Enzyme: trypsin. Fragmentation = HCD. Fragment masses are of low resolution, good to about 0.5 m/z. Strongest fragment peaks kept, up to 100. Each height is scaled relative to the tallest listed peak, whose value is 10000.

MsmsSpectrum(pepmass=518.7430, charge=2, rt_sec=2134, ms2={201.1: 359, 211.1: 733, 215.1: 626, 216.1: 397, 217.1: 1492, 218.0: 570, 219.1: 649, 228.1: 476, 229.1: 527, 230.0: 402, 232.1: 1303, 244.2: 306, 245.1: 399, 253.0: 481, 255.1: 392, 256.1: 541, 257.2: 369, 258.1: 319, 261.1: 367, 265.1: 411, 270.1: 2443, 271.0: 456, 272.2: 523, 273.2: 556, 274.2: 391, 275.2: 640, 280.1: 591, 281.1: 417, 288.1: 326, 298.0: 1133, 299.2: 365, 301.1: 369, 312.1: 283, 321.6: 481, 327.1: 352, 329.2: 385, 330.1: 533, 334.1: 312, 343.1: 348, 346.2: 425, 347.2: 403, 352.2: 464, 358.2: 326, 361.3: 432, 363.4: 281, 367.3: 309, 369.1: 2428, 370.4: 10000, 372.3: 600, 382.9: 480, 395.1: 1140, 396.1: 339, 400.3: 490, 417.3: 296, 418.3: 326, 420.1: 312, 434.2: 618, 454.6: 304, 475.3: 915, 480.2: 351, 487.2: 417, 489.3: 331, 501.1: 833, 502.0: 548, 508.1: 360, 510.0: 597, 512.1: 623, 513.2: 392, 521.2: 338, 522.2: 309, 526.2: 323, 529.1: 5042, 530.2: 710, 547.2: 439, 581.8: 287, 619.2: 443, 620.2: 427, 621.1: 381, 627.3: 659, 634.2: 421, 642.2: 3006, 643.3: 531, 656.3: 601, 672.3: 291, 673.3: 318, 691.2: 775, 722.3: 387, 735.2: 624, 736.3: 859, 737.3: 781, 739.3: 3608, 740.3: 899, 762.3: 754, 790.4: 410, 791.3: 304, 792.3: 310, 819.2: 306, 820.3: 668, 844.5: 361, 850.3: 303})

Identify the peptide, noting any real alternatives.
[-17.0265]-QWPLC[+57.0215]HGR (98%)

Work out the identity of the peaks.
215.1 → y2-NH3
232.1 → y2
270.1 → a2
280.1 → b2-H2O
298.0 → b2
369.1 → y3
370.4 → y6 2+
395.1 → b3
396.1 → b3 isotope
508.1 → b4
529.1 → y4
530.2 → y4 isotope
642.2 → y5
643.3 → y5 isotope
722.3 → y6-NH3
739.3 → y6
740.3 → y6 isotope